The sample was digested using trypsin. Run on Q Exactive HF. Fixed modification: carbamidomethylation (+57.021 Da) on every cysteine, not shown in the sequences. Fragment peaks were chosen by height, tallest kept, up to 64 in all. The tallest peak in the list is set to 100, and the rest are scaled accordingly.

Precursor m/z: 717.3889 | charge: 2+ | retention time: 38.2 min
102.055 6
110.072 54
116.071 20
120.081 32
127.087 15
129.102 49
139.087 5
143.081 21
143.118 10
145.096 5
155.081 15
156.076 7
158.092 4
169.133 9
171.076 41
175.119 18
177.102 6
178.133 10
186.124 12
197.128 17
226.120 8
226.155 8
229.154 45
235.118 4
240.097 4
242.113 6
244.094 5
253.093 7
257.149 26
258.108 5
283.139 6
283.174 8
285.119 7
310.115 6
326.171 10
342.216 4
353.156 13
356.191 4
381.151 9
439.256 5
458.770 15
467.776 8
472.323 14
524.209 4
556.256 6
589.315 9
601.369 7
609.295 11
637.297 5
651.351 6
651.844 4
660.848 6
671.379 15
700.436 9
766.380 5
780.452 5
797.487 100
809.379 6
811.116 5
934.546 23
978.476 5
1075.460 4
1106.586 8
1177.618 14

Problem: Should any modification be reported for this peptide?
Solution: Yes, methylation on E2.

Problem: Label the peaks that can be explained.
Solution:
y1 +R: 175.119
y4 +LLA: 472.323
y5 +E: 601.369
y6 +V: 700.436
y7 +P: 797.487
y8 +H: 934.546
y8^2+: 467.776
y10 +GD: 1106.586
y11 +A: 1177.618
y11^2+: 589.315
y12^2+ +E[+14.0157]: 660.848
b2 +LE[+14.0157]: 257.149
b6: 637.297
y1-NH3: 158.092
y3-NH3: 342.216
y7-NH3: 780.452
y8-H2O^2+: 458.770
y12-H2O^2+: 651.844
a2: 229.154
a6: 609.295
internal PV-CO: 169.133
internal PV: 197.128
internal HP: 235.118
internal AGD: 244.094
internal DH: 253.093
internal GDH: 310.115
internal PVE: 326.171
internal AGDH: 381.151
internal PVEL: 439.256
immonium E: 102.055
immonium H: 110.072

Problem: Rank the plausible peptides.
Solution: LE[+14.0157]AGDHPVELLAR
Probability: 0.90

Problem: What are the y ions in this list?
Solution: y1, y4, y5, y6, y7, y8, y10, y11 and y12.